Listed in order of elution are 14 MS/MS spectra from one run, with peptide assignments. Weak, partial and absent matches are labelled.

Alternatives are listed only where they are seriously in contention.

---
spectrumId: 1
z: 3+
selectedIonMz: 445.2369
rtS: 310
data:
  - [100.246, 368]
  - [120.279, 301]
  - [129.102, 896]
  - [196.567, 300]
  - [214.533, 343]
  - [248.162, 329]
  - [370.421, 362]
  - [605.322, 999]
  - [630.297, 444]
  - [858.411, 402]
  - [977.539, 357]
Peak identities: 129.102 [y1-H2O], 248.162 [y2], 605.322 [y6], 630.297 [b6]
Peptide matches:
1. DGDKITVGDGKTK 90%
Modifications: none; Intensity explained: 52%; From protein: Trimethylamine methyltransferase (CPZ25_006305, A0A4P9C6L3); Organism: Eubacterium maltosivorans; Neutral mass: 1332.689 Da

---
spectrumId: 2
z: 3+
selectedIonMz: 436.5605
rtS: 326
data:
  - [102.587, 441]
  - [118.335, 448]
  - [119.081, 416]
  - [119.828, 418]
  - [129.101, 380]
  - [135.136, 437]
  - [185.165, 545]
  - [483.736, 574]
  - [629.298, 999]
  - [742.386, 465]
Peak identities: 185.165 [a2], 483.736 [y8++], 629.298 [y5], 742.386 [y6]
Peptide matches:
1. IVESHITDHTR 90%
Modifications: none; Intensity explained: 50%; From protein: Precorrin-2 C(20)-methyltransferase (cobI, A0A4P9CBA9); Organism: Eubacterium maltosivorans; Neutral mass: 1306.660 Da

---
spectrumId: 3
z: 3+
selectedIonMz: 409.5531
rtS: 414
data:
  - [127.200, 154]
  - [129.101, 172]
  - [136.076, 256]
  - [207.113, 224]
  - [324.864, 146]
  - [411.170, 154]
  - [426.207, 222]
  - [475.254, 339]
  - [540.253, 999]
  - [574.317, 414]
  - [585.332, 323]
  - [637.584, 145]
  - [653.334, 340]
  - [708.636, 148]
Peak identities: 129.101 [y1-H2O], 426.207 [b4], 475.254 [y4], 540.253 [b5], 574.317 [y5], 653.334 [b6]
Peptide matches:
1. GRPDNIVEAQK 90%
Modifications: none; Intensity explained: 62%; From protein: Precorrin-3B C(17)-methyltransferase (cobJ, A0A4V1GMD6); Organism: Eubacterium maltosivorans; Neutral mass: 1225.637 Da

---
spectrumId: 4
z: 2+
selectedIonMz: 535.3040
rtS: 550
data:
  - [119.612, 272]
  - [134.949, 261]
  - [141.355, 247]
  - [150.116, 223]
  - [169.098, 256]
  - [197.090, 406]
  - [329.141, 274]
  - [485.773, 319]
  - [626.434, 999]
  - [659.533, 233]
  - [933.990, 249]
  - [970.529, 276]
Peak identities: 197.090 [b2-NH3], 329.141 [b3], 485.773 [y8++], 626.434 [y5], 970.529 [y8]
Peptide matches:
1. VNDDPILRK 90%
Modifications: none; Intensity explained: 57%; From protein: Peptide deformylase (def, A0A4P9C6J2); Organism: Eubacterium maltosivorans; Neutral mass: 1068.593 Da

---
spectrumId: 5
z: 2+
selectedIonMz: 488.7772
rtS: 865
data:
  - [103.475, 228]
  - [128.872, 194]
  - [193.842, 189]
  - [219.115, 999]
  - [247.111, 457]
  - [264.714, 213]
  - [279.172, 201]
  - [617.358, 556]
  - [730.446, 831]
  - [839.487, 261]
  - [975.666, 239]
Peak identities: 219.115 [a2], 247.111 [b2], 617.358 [y6], 730.446 [y7]
Peptide matches:
1. M(+15.99)VISGNVLK 90%
Modifications: oxidation on M1; Intensity explained: 65%; From protein: Acyl-CoA dehydrogenase (CPZ25_015210, A0A4P9CAK9); Organism: Eubacterium maltosivorans; Neutral mass: 975.540 Da

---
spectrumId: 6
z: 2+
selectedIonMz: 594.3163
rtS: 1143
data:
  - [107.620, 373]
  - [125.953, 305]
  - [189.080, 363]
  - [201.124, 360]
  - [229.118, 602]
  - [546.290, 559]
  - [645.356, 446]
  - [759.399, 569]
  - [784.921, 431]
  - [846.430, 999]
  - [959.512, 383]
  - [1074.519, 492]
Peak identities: 201.124 [a2], 229.118 [b2], 546.290 [y6], 645.356 [y7], 759.399 [y8], 846.430 [y9], 959.512 [y10]
Peptide matches:
1. IDLSNVTGSGPK 90%
Modifications: none; Intensity explained: 67%; From protein: Dihydrolipoamide acetyltransferase component of pyruvate dehydrogenase complex (CPZ25_008590, A0A4P9C7M7); Organism: Eubacterium maltosivorans; Neutral mass: 1186.618 Da

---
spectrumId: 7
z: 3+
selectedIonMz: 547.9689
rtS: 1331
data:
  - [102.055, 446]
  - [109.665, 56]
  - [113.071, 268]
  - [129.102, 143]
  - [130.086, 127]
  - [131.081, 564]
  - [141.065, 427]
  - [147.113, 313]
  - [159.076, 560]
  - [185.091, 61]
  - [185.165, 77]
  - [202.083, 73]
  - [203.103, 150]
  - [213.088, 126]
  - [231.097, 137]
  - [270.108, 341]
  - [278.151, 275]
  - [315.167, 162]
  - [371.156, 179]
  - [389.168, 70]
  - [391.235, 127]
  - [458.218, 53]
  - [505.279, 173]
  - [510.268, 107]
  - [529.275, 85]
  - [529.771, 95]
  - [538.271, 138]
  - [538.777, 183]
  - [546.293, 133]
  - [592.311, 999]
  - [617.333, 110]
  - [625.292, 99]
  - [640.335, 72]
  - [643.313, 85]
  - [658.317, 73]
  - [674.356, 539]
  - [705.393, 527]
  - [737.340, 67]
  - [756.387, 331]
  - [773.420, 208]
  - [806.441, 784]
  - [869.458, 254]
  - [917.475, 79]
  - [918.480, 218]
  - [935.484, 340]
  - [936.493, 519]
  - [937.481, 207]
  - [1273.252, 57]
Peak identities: 102.055 [imm E], 529.275 [y5-NH3], 538.271 [b5-H2O], 546.293 [y5], 617.333 [y6], 625.292 [b6-H2O], 643.313 [b6], 674.356 [y7], 756.387 [b7], 773.420 [y8], 869.458 [b8]
Peptide matches:
1. KENPSSILVGATNVGR 90%
Modifications: none; Intensity explained: 22%; From protein: Electron transfer flavoprotein subunit alpha (CPZ25_002240, A0A4P9C4F4); Organism: Eubacterium maltosivorans; Neutral mass: 1640.885 Da
Further peaks fit a co-eluting peptide: GTETLSNLMK (2+, m/z 547.28): 147.113 [y1], 159.076 [b2], 278.151 [y2], 391.235 [y3], 505.279 [y4], 592.311 [y5], 705.393 [y6], 806.441 [y7], 935.484 [y8]

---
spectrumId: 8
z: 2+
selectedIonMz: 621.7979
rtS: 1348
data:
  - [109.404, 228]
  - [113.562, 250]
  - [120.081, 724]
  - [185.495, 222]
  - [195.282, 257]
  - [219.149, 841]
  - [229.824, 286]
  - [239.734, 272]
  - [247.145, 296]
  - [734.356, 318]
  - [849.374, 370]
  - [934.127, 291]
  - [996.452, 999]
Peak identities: 120.081 [imm F], 219.149 [a2], 247.145 [b2], 734.356 [y6], 849.374 [y7], 996.452 [y8]
Peptide matches:
1. VFFDEETVEK 90%
Modifications: none; Intensity explained: 66%; From protein: Trimethylamine methyltransferase (CPZ25_014370, A0A4P9CC87); Organism: Eubacterium maltosivorans; Neutral mass: 1241.581 Da

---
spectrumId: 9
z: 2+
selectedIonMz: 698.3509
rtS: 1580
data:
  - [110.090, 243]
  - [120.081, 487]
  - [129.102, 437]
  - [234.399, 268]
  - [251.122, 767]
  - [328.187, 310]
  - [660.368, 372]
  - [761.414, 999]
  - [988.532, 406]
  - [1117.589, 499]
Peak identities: 120.081 [imm F], 251.122 [a2], 328.187 [VVE internal], 660.368 [y6], 761.414 [y7], 988.532 [y9], 1117.589 [y10]
Peptide matches:
1. FMENITGVVETR 90%
Modifications: none; Intensity explained: 80%; From protein: Peptide methionine sulfoxide reductase MsrA (msrA, A0A4P9C5Z4); Organism: Eubacterium maltosivorans; Neutral mass: 1394.687 Da

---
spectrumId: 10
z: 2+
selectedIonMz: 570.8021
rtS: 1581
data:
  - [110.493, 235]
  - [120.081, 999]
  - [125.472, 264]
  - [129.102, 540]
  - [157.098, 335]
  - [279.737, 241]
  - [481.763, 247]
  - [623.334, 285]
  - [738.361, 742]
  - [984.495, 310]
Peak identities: 120.081 [imm F], 129.102 [a2], 157.098 [b2], 623.334 [y5], 738.361 [y6], 984.495 [y8]
Peptide matches:
1. GVFVDYALEK 90%
Modifications: none; Intensity explained: 76%; From protein: Arginine--tRNA ligase (argS, A0A4P9CDE5); Organism: Eubacterium maltosivorans; Neutral mass: 1139.590 Da

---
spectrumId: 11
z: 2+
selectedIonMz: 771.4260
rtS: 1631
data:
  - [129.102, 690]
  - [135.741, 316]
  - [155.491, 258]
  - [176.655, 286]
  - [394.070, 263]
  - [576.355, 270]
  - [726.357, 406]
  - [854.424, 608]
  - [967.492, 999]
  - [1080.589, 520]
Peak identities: 726.357 [y6], 854.424 [y8], 967.492 [y9], 1080.589 [y10]
Peptide matches:
1. YKGLILGAPAYYGR 85%
Modifications: none; Intensity explained: 55%; From protein: FprA family A-type flavoprotein (CPZ25_007960, A0A4P9C991); Organism: Eubacterium maltosivorans; Neutral mass: 1540.837 Da

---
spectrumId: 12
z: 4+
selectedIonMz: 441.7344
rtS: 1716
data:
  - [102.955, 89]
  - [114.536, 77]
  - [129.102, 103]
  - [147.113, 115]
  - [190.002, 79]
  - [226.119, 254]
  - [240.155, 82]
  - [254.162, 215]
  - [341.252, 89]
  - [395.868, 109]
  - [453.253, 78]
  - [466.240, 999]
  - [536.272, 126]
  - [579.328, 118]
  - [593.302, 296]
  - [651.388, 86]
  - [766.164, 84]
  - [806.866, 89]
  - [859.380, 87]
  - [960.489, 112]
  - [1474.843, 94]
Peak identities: 129.102 [y1-H2O], 147.113 [y1], 226.119 [PQ internal], 254.162 [b2], 395.868 [y9+++], 466.240 [b4], 536.272 [y8-NH3++], 579.328 [b5], 593.302 [y9++], 960.489 [y7]
Peptide matches:
1. RPPDLPQYMKDYIK 90%
Modifications: none; Intensity explained: 72%; From protein: Type 1 glutamine amidotransferase (CPZ25_011030, A0A4P9C8I1); Organism: Eubacterium maltosivorans; Neutral mass: 1762.908 Da

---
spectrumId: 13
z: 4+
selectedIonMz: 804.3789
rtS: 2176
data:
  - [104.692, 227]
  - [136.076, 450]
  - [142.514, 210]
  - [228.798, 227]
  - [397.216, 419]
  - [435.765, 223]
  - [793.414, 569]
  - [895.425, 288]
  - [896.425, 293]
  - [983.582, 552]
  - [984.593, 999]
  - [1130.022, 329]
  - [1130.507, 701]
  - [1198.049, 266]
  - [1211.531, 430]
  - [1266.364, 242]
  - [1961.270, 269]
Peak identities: 136.076 [imm Y], 397.216 [y7++], 793.414 [y7], 895.425 [b15++], 1130.022 [b20++], 1211.531 [b21++]
Peptide matches:
1. WAEALREMSGRLEEMPGEEGYPAYLSSR 60%
Neutral mass: 3213.486 Da

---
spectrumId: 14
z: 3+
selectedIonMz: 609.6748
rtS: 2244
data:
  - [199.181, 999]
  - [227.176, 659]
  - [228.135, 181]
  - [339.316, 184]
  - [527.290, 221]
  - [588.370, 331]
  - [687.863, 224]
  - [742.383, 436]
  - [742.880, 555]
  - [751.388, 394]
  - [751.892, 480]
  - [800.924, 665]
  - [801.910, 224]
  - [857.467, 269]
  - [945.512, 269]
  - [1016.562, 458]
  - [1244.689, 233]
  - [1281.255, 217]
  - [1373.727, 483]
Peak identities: 199.181 [a2], 227.176 [b2], 228.135 [VQ internal], 588.370 [y5], 742.383 [y13-H2O++], 742.880 [y13-NH3++], 751.388 [y13++], 751.892 [y13++ M+1], 800.924 [y14++], 857.467 [y15++], 1016.562 [y9], 1373.727 [y12]
Peptide matches:
1. ILVQEEVADELAEKLK 99%
Modifications: none; Intensity explained: 79%; From protein: NADP-dependent glyceraldehyde-3-phosphate dehydrogenase (CPZ25_001000, A0A4P9C3U5); Organism: Eubacterium maltosivorans; Neutral mass: 1826.003 Da

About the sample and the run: Origin (species): Eubacterium maltosivorans. Cell pellets were sonicated, reduced (DTT), denatured (urea), alkylated (acrylamide), cleaned up by PAC on speedbeads, trypsin-digested overnight; peptides analysed by nanoLC-MS/MS on an Orbitrap Exploris 480. Experimental condition: material: cells; medium: basal medium with 2.5 g/L peptone and 2.5 g/L yeast extract; treatment: betaine; dose: 20 mM; time: late exponential phase. Proteins were digested with trypsin. For these measurements the instrument was Orbitrap Exploris 480 and fragmentation was done by HCD.